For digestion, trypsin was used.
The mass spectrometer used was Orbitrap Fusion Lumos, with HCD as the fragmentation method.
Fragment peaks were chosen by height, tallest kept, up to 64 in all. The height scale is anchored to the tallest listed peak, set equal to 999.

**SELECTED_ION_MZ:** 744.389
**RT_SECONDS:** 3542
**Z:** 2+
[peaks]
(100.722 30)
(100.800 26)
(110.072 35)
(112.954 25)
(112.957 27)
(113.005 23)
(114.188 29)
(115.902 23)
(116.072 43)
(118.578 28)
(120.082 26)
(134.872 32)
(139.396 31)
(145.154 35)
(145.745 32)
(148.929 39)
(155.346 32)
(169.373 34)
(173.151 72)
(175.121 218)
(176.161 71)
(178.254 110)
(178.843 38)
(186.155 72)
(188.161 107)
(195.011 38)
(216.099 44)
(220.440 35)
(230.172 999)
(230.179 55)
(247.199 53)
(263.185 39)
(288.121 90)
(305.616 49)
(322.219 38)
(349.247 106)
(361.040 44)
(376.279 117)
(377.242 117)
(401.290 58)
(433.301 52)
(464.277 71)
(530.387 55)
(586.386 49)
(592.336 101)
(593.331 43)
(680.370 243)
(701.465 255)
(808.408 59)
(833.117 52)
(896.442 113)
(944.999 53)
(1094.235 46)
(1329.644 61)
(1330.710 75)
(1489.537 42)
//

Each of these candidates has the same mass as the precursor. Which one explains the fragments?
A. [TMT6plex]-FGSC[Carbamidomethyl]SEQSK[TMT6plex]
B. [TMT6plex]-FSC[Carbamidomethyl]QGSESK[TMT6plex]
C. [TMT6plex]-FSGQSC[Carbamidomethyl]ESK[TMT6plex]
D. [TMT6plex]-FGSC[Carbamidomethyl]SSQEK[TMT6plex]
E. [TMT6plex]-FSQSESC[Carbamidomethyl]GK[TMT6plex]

Option E, [TMT6plex]-FSQSESC[Carbamidomethyl]GK[TMT6plex].

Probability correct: 99%
Peak assignments: 376.28: y1+, 433.30: y2+, 593.33: y3+, 680.37: y4+, 896.44: y6+, 377.24: b1+, 464.28: b2+, 592.34: b3+, 808.41: b5+, 349.25: a1+, 120.08: immonium F, 230.17: cleaved tag